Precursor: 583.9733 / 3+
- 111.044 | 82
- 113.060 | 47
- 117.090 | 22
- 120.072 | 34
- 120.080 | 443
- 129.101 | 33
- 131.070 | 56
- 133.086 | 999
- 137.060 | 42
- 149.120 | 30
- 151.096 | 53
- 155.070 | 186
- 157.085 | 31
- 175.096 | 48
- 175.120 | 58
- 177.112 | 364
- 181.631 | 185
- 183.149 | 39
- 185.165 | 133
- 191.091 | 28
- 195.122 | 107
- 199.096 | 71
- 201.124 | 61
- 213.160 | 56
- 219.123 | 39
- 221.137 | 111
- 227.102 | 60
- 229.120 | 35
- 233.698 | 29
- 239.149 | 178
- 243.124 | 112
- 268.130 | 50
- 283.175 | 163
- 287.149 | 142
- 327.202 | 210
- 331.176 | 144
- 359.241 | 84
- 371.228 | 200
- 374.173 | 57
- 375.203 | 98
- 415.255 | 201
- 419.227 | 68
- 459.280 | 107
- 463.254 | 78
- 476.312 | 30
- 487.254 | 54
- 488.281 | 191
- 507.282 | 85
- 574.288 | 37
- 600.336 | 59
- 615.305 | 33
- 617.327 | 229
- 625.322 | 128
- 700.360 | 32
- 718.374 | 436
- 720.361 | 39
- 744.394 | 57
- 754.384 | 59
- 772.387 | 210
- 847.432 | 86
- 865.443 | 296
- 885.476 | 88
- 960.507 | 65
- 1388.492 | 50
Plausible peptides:
#1 LPTSPEFLFTEEALR | 0.99
PTMs: none
Molecular formula: C81H124N18O25
Calculated mass: 1748.8985 Da
Intensity explained: 34%
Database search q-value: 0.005
Precursor neutral mass: 1748.898 Da
Order not shown by the fragments: L1-E6, A13-L14
Ions assigned:
y1	175.120
y3	359.241
y4	488.281
y5	617.327
y6	718.374
y7	865.443
b6	625.322
b7	772.387
b8	885.476
y6-H2O	700.360
y7-H2O	847.432
y8-H2O	960.507
b7-H2O	754.384
a2	183.149
a7	744.394
internal PEF	374.173
internal PEFL	487.254
immonium F	120.080

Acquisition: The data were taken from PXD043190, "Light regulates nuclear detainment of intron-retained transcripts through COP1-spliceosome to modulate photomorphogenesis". The origin of the sample is Arabidopsis thaliana. Sample details: genotype: DCS3 overexpression (HA tag); treatment: immunoprecipitation bait DCS3 (HA tag). Enzyme: trypsin. Tandem mass spectra were obtained on Orbitrap Fusion by means of HCD fragmentation.